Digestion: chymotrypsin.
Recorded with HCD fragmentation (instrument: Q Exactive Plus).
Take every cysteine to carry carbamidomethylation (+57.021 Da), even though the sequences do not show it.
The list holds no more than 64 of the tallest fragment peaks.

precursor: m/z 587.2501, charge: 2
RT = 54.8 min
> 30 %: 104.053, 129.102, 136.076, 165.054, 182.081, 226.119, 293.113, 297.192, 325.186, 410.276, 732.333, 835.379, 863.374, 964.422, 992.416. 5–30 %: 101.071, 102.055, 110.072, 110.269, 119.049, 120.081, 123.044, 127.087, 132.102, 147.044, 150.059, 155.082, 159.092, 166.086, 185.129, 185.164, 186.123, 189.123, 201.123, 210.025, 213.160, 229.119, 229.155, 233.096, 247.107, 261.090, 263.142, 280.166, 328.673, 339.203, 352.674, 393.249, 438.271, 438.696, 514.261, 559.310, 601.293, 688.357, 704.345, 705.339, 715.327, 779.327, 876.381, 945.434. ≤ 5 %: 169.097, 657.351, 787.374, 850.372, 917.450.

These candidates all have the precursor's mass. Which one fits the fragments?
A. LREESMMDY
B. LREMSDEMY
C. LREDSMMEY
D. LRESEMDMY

C
b and y ions matched in the spectrum: 2 for A, 3 for B, 6 for C and 2 for D.

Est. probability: 99%
Peak labels: immonium E 102.055, immonium M 104.053, immonium Y 136.076, y1 182.081, internal ME-CO 233.096, internal ME 261.090, y2-H2O 293.113, b4 514.261, b5 601.293, b6 732.333, a7 835.379, b7 863.374, a8 964.422, b8 992.416